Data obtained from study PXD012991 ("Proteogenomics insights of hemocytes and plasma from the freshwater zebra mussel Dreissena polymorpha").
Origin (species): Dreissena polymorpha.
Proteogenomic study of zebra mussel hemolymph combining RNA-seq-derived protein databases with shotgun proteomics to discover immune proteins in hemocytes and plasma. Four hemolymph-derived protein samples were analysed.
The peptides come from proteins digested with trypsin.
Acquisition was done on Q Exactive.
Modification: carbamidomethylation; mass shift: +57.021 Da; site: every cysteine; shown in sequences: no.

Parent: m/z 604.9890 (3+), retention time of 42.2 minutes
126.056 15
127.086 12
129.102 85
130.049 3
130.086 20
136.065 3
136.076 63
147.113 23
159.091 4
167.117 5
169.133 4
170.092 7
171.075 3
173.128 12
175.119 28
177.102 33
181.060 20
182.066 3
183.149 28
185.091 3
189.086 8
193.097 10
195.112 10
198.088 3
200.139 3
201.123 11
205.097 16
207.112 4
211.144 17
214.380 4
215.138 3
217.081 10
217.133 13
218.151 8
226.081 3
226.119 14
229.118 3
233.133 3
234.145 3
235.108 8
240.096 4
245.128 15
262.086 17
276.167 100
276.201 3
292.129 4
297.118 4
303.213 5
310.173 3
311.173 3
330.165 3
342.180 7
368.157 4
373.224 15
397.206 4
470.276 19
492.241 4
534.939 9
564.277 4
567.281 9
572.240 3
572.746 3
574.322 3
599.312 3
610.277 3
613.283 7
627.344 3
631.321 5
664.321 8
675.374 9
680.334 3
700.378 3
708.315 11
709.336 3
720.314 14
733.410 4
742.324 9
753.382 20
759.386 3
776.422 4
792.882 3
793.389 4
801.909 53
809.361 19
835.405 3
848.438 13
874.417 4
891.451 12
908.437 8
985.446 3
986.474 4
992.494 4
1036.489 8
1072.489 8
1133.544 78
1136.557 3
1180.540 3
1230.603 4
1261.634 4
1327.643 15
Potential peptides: {"IPPPFKPQVTSETDTR": "confident"}
Modified residues: none
Elemental formula: C81H129N21O26
Precursor mass error: +1.9 ppm
Explained intensity: 39%
Cleavages seen: 11 of 15
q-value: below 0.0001
Protein match: non-specific serine/threonine protein kinase (DPMN_097458, A0A9D4LBT6)
Order taken from the database: I1-P2, P4-F5, S11-E12, T13-D14
Peak identities: 175.119 = y1, 183.149 = a2, 211.144 = b2, 276.167 = y2, 342.180 = internal PPF, 373.224 = internal PFK, 470.276 = internal PPFK, 492.241 = y4, 534.939 = y14^3, 599.312 = parent-NH3^3, 631.321 = y11^2, 708.315 = y6, 753.382 = y13^2, 793.389 = y14-NH3^2, 801.909 = y14^2, 809.361 = y7, 908.437 = y8, 1036.489 = y9, 1133.544 = y10, 1261.634 = y11